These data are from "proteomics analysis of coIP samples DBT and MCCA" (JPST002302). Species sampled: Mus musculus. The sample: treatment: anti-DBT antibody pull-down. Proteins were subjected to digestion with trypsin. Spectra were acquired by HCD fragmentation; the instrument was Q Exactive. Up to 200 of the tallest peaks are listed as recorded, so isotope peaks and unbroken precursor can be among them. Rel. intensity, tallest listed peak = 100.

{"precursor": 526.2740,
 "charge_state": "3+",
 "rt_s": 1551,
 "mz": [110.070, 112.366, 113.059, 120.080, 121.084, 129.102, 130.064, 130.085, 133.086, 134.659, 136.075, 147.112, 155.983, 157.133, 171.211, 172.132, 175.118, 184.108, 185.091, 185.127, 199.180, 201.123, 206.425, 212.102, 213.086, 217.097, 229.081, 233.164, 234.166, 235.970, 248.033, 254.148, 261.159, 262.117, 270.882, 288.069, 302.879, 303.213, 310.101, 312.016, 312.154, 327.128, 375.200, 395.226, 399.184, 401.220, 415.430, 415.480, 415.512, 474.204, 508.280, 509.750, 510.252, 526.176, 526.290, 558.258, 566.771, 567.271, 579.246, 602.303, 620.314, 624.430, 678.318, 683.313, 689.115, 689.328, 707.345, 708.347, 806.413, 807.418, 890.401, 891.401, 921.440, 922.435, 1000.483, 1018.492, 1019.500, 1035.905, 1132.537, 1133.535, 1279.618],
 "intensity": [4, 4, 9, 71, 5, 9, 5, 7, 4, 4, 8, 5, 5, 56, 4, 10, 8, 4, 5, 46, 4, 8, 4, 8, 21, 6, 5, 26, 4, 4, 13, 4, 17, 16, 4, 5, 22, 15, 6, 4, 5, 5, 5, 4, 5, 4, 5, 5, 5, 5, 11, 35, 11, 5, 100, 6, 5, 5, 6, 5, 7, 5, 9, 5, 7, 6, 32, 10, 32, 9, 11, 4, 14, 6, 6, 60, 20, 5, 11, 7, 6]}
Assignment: LALFNPDVSW[Oxidation]DRK - 75%
Measured neutral mass: 1575.800 Da
Peak assignments: immonium F 120.080, immonium F iso1 121.084, y1-H2O 129.102, y1-NH3 130.085, y1 147.112, a2 157.133, internal NP-CO 184.108, internal PD-CO 185.091, b2 185.127, internal NP 212.102, internal PD 213.086, internal LF-CO 233.164, internal LF-CO iso1 234.166, internal LF 261.159, internal FN 262.117, internal PDV 312.154, internal NPD 327.128, internal LFN 375.200, internal PDVS 399.184, y8^2 509.750, y8^2 iso1 510.252, y9-NH3^2 558.258, y9^2 566.771, y9^2 iso1 567.271, y4-H2O 602.303, y4 620.314, y5-H2O 689.328, y5 707.345, y5 iso1 708.347, y6 806.413, y6 iso1 807.418, y7 921.440, y7 iso1 922.435, y8-H2O 1000.483, y8 1018.492, y8 iso1 1019.500, y9 1132.537, y9 iso1 1133.535